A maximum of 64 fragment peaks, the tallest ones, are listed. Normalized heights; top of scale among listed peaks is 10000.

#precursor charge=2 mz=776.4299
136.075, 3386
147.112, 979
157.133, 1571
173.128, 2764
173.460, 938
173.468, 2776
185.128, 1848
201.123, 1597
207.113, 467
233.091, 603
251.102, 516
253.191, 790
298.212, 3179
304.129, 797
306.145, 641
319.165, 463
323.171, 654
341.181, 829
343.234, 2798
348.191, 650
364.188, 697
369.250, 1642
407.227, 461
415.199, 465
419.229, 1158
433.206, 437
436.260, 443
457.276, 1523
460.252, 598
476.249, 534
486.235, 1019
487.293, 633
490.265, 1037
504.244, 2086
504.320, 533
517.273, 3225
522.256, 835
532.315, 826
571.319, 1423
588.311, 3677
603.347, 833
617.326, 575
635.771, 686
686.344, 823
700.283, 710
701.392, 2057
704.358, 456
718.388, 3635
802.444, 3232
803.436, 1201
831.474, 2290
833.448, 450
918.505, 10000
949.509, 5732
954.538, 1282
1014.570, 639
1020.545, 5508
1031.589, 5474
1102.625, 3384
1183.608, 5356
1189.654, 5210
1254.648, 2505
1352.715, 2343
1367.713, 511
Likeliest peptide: ALLAYAFTLAGNQAK [99%]
Mods: none
Molecular formula: C72H114N18O20
Calculated mass: 1550.8457 Da
Precursor mass error: -0.3 ppm
Matched intensity: 44%
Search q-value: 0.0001
Peak labels: imm(Y) at 136.075 | y1 at 147.112 | a2 at 157.133 | b2 at 185.128 | y2-NH3 at 201.123 | b3 at 298.212 | int. AYA at 306.145 | int. LAY at 348.191 | b4 at 369.250 | int. LAYA at 419.229 | y4 at 460.252 | a5 at 504.320 | y5 at 517.273 | b5 at 532.315 | y6 at 588.311 | b6 at 603.347 | y7 at 701.392 | y8 at 802.444 | b8-H2O at 833.448 | y9 at 949.509 | y10 at 1020.545 | y11 at 1183.608 | y12 at 1254.648
Another precursor seems to contribute: SLYSAISLFNNPVK [z=2] - y3 at 343.234 | b3 at 364.188 | y4 at 457.276 | b5 at 522.256 | y5 at 571.319 | y6 at 718.388 | y7 at 831.474 | y8 at 918.505 | y9 at 1031.589 | y10 at 1102.625 | y11 at 1189.654 | y12 at 1352.715

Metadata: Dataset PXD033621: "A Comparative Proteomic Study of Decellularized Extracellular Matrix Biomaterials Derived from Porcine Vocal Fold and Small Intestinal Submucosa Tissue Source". Species of origin: Sus scrofa. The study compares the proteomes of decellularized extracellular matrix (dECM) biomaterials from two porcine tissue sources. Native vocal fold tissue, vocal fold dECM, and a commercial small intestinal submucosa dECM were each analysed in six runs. The sample: material: small intestinal submucosa; treatment: decellularized (commercial). The digest was prepared with trypsin. The mass spectrometer was Orbitrap Fusion.